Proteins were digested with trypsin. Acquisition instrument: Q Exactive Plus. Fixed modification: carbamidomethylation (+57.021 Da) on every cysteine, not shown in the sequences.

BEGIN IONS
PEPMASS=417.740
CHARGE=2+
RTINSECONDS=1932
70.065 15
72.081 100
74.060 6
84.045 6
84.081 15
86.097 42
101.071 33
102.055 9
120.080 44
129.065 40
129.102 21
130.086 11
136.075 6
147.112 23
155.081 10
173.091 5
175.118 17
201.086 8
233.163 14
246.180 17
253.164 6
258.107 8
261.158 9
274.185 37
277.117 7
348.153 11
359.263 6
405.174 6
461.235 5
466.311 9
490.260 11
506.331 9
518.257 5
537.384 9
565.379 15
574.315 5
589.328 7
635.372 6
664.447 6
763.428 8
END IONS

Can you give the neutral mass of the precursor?
833.465 Da, from (m/z − 1.00728) × 2.

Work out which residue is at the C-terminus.
K, that is, lysine.

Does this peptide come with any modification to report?
Negative.

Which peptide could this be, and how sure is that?
1) AGAEFLVK [99%]

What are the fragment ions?
| m/z | ion |
|---|---|
| 72.081 | Imm-V |
| 84.045 | Imm-E-H2O |
| 84.081 | Imm-K-NH3 |
| 86.097 | Imm-L/I |
| 101.071 | a(2)+ |
| 102.055 | Imm-E |
| 120.080 | Imm-F |
| 129.065 | b(2)+ |
| 129.102 | y(1)-H2O+ |
| 130.086 | y(1)-NH3+ |
| 147.112 | y(1)+ |
| 173.091 | int(AE-CO) |
| 201.086 | int(AE) |
| 233.163 | int(FL-CO) |
| 246.180 | y(2)+ |
| 258.107 | int(GAE) |
| 261.158 | int(FL) |
| 277.117 | int(EF) |
| 348.153 | int(AEF) |
| 359.263 | y(3)+ |
| 405.174 | int(GAEF) |
| 461.235 | int(AEFL) |
| 506.331 | y(4)+ |
| 635.372 | y(5)+ |
| 763.428 | y(7)+ |

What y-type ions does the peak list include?
y1, y2, y3, y4, y5 and y7.